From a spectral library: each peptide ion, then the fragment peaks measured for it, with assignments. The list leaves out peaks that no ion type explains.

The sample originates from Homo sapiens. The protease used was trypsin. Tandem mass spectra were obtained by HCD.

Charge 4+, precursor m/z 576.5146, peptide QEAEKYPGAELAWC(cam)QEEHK
{101.07, 17%} a1; {102.06, 32%} imm. E; {110.07, 28%} imm. H
{129.07, 11%} GA internal; {129.10, 72%} y1-H2O; {130.09, 12%} y1-NH3
{133.04, 19%} imm. C(cam); {136.08, 68%} imm. Y; {147.11, 20%} y1
{155.08, 14%} PG internal; {159.09, 100%} imm. W; {201.09, 21%} EA internal
{226.12, 12%} PGA internal; {230.11, 10%} a2; {240.13, 11%} EK-H2O internal
{241.08, 20%} b2-NH3; {258.11, 19%} b2; {258.14, 12%} EK internal
{266.16, 13%} y2-H2O; {267.11, 11%} EH internal; {284.17, 21%} y2
{312.12, 10%} b3-NH3; {314.17, 16%} AEL internal; {355.16, 22%} PGAE internal
{366.17, 14%} b6-H2O++; {415.68, 9%} y6++; {440.18, 12%} b4-H2O
{468.25, 13%} PGAEL internal; {500.20, 11%} y7-NH3++; {508.72, 19%} y7++
{518.90, 9%} y13+++; {539.28, 16%} PGAELA internal; {542.26, 15%} y4
{543.25, 15%} b10-H2O++; {544.23, 15%} y8++; {568.27, 12%} b5-H2O
{569.25, 9%} b5-NH3; {635.31, 12%} b12-H2O++; {653.29, 17%} y5-NH3
{670.32, 24%} y5; {729.32, 11%} y12++; {732.32, 26%} b6-NH3
{777.85, 31%} y13++; {813.32, 10%} y6-NH3; {830.35, 55%} y6
{1016.43, 40%} y7; {1087.46, 31%} y8
ID confidence: 99%

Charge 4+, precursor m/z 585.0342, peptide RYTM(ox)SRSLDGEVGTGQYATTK
{101.07, 5%} imm. Q; {102.06, 7%} imm. E; {116.07, 8%} y2-NH3++
{129.10, 17%} y1-H2O; {130.09, 7%} y1-NH3; {131.08, 4%} GT-CO internal
{136.08, 13%} imm. Y; {141.07, 4%} GT-H2O internal; {147.11, 12%} y1
{159.08, 5%} GT internal; {173.13, 9%} SL-CO internal; {186.09, 4%} GQ internal
{201.12, 5%} SL internal; {230.15, 5%} y2-H2O; {248.16, 14%} y2
{331.20, 4%} y3-H2O; {349.21, 8%} y3; {420.24, 11%} y4
{454.73, 14%} y9-H2O++; {563.77, 21%} b9++; {580.53, 6%} precursor-H2O++++
{580.78, 7%} precursor-NH3++++; {581.03, 7%} precursor-NH3++++ iso1; {583.31, 21%} y5
{592.28, 21%} b10++; {656.80, 100%} b11++; {706.33, 17%} b12++
{711.36, 9%} y6; {734.84, 17%} b13++; {768.39, 17%} y7
{868.90, 6%} b16-H2O++; {869.43, 9%} y8; {908.45, 11%} y9-H2O
{909.44, 7%} y9-NH3; {926.46, 12%} y9
ID confidence: 99%

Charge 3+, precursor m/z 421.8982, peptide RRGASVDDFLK
{120.08, 16%} imm. F; {129.07, 1%} GA internal; {129.10, 18%} y1-H2O
{130.09, 19%} y1-NH3; {147.11, 21%} y1; {258.14, 1%} ASV internal
{260.20, 4%} y2; {371.70, 16%} b7++; {407.27, 3%} y3
{420.21, 2%} b8-H2O++; {429.21, 100%} b8++; {502.75, 30%} b9++
{511.27, 3%} b5-NH3; {522.29, 2%} y4; {545.29, 8%} y10-H2O++
{559.29, 7%} b10++; {637.32, 2%} y5; {840.39, 1%} b8-NH3
ID confidence: 99%

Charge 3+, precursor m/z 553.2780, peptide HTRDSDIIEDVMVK
{102.06, 8%} imm. E; {104.05, 18%} imm. M; {110.07, 42%} imm. H
{129.10, 55%} y1-H2O; {130.09, 30%} y1-NH3; {147.11, 47%} y1
{199.18, 32%} II-CO internal; {227.18, 31%} II internal; {245.08, 5%} ED internal
{246.18, 24%} y2; {255.62, 5%} b4++; {344.14, 7%} EDV internal
{347.65, 17%} b6-H2O++; {356.65, 70%} b6++; {377.22, 11%} y3
{404.19, 5%} b7-H2O++; {413.19, 27%} b7++; {469.74, 10%} b8++
{475.19, 7%} EDVM internal; {476.29, 14%} y4; {534.26, 11%} b9++
{547.27, 16%} precursor-H2O+++; {582.77, 25%} b10-H2O++; {591.31, 10%} y5
{591.77, 100%} b10++; {641.31, 19%} b11++; {712.30, 30%} b6
{720.36, 30%} y6; {760.88, 10%} y13++; {761.39, 11%} y13++ iso1
{825.38, 28%} b7; {833.44, 15%} y7; {938.46, 6%} b8
{1182.54, 11%} b10
ID confidence: 99%